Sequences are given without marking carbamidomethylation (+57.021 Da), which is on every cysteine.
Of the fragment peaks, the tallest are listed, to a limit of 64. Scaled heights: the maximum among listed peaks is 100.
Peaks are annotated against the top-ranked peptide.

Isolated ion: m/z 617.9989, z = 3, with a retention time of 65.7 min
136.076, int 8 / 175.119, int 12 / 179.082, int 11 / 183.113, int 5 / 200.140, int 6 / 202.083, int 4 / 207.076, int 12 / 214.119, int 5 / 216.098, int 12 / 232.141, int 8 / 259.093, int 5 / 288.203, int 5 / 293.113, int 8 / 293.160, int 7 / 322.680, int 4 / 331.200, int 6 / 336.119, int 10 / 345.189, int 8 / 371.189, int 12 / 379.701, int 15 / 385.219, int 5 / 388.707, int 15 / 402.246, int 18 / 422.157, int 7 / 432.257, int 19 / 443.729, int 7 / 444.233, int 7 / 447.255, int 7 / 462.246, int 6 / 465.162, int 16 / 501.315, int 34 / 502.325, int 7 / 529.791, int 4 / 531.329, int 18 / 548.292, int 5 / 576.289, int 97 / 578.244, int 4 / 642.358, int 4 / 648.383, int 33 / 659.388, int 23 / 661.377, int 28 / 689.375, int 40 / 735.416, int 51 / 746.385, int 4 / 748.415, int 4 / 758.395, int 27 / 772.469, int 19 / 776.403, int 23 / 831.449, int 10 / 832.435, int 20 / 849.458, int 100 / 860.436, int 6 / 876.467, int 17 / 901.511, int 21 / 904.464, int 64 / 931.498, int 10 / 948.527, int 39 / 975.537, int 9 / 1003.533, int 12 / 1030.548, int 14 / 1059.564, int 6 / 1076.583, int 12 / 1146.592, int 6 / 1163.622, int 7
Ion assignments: 175.119: y1+ +R; 288.203: y2+ +L; 402.246: y3+ +N; 501.315: y4+ +V; 648.383: y5+ +F; 735.416: y6+ +S; 849.458: y7+ +N; 948.527: y8+ +V; 1076.583: y9+ +Q; 1163.622: y10+ +S; 462.246: b4+; 576.289: b5+ +N; 689.375: b6+ +I; 345.189: b6++; 776.403: b7+ +S; 388.707: b7++; 904.464: b8+ +Q; 1003.533: b9+ +V; 385.219: y3-NH3+; 831.449: y7-H2O+; 832.435: y7-NH3+; 931.498: y8-NH3+; 1059.564: y9-NH3+; 529.791: y9-H2O++; 1146.592: y10-NH3+; 444.233: b4-H2O+; 758.395: b7-H2O+; 379.701: b7-H2O++; 443.729: b8-H2O++; 548.292: a5+; 661.377: a6+; 748.415: a7+; 876.467: a8+; 975.537: a9+; 202.083: int(NS); 214.119: int(VN); 216.098: int(TN)
Candidate sequences:
1) RFGTNISQVNSFVNLR (0.99)
Calculated mass: 1850.9751 Da; Mass error: -0.1 ppm; Share of listed intensity explained: 74%; Bonds covered: 12 of 15; Protein match: Zinc finger protein 202 (ZNF202, O95125); Species: Homo sapiens; Order taken from the database: R1-T4

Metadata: The sample is from Homo sapiens. Digestion enzyme: trypsin. Dissociation method: HCD.